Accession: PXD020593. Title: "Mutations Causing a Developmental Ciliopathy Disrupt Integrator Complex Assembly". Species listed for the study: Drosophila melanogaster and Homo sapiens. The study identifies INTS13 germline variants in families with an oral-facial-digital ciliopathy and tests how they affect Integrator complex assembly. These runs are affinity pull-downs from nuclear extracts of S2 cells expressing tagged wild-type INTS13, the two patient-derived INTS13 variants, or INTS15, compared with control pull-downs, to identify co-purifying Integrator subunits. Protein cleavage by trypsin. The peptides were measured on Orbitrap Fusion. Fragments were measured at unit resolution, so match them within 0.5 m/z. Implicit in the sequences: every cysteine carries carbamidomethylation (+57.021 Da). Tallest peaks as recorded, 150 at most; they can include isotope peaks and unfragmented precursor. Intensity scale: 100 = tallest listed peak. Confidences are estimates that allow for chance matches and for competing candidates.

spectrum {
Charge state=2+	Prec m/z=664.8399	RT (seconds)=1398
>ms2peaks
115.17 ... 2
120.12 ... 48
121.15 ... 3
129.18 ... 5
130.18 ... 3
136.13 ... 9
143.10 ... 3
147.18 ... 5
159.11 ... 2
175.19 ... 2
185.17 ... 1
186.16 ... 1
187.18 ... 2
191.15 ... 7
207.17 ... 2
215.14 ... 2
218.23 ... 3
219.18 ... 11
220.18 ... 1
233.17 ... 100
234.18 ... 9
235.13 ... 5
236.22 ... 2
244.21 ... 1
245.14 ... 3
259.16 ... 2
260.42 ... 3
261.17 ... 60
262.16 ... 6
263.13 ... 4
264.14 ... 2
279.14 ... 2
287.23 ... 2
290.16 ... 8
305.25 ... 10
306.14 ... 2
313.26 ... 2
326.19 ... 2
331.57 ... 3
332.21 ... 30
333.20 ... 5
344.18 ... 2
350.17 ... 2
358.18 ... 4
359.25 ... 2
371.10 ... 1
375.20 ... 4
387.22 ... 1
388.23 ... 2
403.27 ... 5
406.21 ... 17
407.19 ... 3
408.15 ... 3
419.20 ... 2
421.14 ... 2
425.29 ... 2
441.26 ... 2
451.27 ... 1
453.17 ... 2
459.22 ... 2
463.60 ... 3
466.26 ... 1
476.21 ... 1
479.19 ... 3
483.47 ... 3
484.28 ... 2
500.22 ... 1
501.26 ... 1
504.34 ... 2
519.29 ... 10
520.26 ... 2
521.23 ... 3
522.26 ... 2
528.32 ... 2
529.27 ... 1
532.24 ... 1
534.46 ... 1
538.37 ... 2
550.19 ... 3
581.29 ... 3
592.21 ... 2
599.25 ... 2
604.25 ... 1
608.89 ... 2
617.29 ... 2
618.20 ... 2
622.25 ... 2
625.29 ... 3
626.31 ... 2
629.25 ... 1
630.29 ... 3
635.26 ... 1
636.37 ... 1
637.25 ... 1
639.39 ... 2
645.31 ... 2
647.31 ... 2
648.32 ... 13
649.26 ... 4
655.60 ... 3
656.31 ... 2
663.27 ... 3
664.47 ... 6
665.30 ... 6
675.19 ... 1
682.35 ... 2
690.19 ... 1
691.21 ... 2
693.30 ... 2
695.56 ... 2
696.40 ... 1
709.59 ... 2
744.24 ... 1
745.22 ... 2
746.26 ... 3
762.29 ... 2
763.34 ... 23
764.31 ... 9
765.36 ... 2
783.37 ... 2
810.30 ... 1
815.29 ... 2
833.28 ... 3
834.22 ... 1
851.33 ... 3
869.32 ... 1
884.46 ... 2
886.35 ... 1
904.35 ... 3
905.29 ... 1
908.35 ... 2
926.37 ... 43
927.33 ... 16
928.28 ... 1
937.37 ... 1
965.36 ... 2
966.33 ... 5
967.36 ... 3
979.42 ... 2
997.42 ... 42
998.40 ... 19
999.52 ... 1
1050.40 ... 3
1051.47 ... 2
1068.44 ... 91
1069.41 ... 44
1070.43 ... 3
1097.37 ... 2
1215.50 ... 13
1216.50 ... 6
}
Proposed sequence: IFAAYDELTSAK - firm
PTMs: none; Formula: C61H93N13O20; Error: -0.6 ppm; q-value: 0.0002; Organism: Drosophila melanogaster
Assignments: {"120.12": "imm F", "136.13": "imm Y", "147.18": "y1", "218.23": "y2", "233.17": "a2", "261.17": "b2", "287.23": "y3-H2O", "305.25": "y3", "332.21": "b3", "375.20": "a4", "403.27": "b4", "406.21": "y4", "407.19": "y4 iso1", "519.29": "y5", "520.26": "y5 iso1", "630.29": "y6-H2O", "648.32": "y6", "649.26": "y6 iso1", "763.34": "y7", "764.31": "y7 iso1", "908.35": "y8-H2O", "926.37": "y8", "927.33": "y8 iso1", "997.42": "y9", "998.40": "y9 iso1", "1050.40": "y10-H2O", "1068.44": "y10", "1069.41": "y10 iso1", "1215.50": "y11", "1216.50": "y11 iso1"}